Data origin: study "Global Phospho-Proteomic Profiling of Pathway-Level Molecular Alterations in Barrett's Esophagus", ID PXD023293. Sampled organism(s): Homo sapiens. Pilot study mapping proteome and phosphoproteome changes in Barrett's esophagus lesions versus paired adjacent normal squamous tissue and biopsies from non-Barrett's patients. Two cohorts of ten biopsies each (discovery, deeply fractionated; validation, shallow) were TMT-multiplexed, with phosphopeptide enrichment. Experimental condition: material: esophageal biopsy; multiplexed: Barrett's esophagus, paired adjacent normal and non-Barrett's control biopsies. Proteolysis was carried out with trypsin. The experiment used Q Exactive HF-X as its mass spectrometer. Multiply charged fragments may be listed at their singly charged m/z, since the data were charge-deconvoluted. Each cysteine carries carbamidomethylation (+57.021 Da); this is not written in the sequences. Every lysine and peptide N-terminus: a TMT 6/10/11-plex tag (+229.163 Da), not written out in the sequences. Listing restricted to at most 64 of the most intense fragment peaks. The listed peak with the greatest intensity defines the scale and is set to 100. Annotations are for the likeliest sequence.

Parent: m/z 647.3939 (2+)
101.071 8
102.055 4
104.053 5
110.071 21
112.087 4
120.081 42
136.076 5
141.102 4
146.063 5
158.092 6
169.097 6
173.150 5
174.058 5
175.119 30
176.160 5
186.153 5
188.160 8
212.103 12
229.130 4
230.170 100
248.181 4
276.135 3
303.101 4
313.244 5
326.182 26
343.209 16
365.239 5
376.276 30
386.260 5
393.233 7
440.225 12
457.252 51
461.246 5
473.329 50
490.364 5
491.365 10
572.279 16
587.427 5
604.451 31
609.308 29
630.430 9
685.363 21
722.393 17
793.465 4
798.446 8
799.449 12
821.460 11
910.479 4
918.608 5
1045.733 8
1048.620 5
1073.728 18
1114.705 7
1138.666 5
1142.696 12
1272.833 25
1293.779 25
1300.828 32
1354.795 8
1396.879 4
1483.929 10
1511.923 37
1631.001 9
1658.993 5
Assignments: 136.076 Y immonium, 230.170 cleaved tag, 365.239 a1, 376.276 y1, 393.233 b1, 473.329 y2, 609.308 b3, 722.393 b4, 793.465 a5, 821.460 b5, 1293.779 precursor
Top hit: YTDLVPK 0.98
Formula: C55[13C]8H102N10[15N]2O16
Calculated mass: 1292.7746 Da
Mass error: -1.0 ppm
Backbone bonds with an ion: 5 of 6
From protein: SNW domain-containing protein 1 (SNW1, Q13573)
Order not fixed by the main ion series: T2-D3